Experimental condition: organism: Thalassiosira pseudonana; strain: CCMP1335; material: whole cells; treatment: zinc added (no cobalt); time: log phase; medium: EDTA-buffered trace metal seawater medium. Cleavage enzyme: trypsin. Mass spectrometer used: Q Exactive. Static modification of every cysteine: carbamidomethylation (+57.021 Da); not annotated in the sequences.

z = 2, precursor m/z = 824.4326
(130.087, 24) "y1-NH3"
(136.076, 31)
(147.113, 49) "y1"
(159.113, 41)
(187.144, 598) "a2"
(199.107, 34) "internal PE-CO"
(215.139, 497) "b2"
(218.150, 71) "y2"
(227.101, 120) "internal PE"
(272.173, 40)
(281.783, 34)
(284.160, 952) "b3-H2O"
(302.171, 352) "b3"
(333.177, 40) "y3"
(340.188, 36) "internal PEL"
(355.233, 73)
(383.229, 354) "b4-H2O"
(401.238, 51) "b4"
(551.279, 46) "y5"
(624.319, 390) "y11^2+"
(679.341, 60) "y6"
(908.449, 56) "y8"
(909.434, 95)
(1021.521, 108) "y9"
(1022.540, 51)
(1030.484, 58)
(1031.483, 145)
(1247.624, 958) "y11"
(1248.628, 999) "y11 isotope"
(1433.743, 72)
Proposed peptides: {"TLSVPELTQQAFDAK": "99%"}
Modified residues: none; Formula: C73H118N18O25; Calculated mass: 1646.8516 Da; Error: -0.5 ppm; Cleavages seen: 10 of 14; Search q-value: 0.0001; Neutral mass: 1646.851 Da